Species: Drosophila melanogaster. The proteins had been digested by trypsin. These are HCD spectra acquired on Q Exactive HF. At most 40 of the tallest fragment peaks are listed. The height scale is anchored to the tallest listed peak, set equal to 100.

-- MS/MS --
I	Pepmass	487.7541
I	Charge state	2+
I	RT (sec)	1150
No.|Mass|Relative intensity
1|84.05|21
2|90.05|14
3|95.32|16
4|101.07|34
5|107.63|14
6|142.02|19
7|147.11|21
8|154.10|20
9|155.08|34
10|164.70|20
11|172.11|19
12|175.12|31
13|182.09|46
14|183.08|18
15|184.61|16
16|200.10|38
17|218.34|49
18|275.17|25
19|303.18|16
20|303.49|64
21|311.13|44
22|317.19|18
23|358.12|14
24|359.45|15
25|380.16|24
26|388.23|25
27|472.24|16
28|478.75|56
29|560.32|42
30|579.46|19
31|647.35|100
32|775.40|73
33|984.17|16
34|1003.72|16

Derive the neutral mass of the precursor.
The m/z less the proton mass (1.00728), all multiplied by 2, is 973.494 Da.

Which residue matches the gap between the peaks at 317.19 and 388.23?
The residue matching the gap of 71.04 is alanine (A), residue mass 71.04.

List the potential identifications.
QAQSATAAAR
ID confidence: firm

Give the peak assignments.
175.12 y1 +R, 317.19 y3 +AA, 388.23 y4 +A, 560.32 y6 +AT, 647.35 y7 +S, 775.40 y8 +Q, 200.10 b2 +QA, 182.09 b2-H2O, 183.08 b2-NH3, 311.13 b3-NH3, 101.07 a1, 172.11 a2, 478.75 p-H2O++, 84.05 immonium Q-NH3